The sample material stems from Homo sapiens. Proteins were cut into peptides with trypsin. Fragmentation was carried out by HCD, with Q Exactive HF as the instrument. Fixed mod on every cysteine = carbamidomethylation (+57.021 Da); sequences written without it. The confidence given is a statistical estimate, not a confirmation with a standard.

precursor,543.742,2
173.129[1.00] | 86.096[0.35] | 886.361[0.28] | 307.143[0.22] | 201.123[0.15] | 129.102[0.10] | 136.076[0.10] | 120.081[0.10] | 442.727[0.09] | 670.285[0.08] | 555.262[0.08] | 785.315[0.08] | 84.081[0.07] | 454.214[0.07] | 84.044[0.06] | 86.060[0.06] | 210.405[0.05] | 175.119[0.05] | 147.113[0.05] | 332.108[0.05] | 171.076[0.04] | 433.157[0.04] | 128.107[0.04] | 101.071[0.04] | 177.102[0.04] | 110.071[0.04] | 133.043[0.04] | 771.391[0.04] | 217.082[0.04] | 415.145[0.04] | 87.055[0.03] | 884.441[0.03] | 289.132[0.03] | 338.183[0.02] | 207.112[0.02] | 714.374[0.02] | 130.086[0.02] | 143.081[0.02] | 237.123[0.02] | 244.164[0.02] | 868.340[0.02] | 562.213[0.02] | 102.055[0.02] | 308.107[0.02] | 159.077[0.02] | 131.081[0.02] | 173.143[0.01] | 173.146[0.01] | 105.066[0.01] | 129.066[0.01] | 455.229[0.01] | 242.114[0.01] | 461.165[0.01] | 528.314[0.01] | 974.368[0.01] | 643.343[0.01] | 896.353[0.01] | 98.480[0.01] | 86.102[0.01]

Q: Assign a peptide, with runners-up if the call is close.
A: {"SITDDTFCK": 0.99}

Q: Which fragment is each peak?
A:
84.08  imm(K-17)
86.10  imm(L/I)
120.08  imm(F)
129.10  y1-18
130.09  y1-17
133.04  imm(C(cam))
147.11  y1
173.13  a2
201.12  b2
217.08  TD internal
289.13  y2-18
307.14  y2
308.11  FC internal
332.11  TDD internal
433.16  TDDT internal
454.21  y3
555.26  y4
670.29  y5
785.32  y6
886.36  y7